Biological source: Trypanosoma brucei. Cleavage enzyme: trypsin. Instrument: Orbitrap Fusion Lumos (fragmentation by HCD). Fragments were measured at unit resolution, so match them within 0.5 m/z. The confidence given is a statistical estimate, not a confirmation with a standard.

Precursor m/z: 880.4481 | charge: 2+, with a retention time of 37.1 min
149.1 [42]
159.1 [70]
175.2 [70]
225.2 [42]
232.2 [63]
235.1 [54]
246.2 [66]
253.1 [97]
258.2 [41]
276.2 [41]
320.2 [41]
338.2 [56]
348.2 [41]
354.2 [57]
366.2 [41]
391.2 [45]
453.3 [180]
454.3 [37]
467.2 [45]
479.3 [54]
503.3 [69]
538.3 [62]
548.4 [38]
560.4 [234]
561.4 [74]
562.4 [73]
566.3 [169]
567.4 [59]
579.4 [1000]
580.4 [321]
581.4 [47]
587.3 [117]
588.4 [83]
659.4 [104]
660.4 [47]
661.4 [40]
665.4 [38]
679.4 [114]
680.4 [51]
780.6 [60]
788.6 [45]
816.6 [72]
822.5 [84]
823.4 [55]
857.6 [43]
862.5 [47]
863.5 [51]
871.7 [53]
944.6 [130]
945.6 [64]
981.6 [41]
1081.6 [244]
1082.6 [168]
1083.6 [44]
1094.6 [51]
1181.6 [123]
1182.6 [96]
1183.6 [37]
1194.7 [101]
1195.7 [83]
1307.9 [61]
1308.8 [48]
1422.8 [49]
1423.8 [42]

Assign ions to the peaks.
y5 (579.4); y5+i (580.4); y9 (1081.6); b4 (453.3); b5 (566.3); y9+i (1082.6); y8 (944.6); b10 (1181.6); b6 (679.4); y10 (1194.7); b10+i (1182.6); y10+i (1195.7); b7 (816.6); y1 (175.2); y8+i (945.6); y2 (232.2); a5 (538.3); y11 (1307.9); y13²⁺ (780.6); b5+i (567.4); b3 (338.2); p-H2O²⁺ (871.7); b6+i (680.4); y12 (1422.8); y11+i (1308.8); a7 (788.6); y7 (857.6); y12+i (1423.8); b3-H2O (320.2); b5-H2O (548.4); b4+i (454.3)

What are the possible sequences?
VTHDLLHSYDPHIGR [99%]

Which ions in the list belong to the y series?
y1, y2, y5, y7, y8, y9, y10, y11, y12 and y13.

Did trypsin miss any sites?
It has none.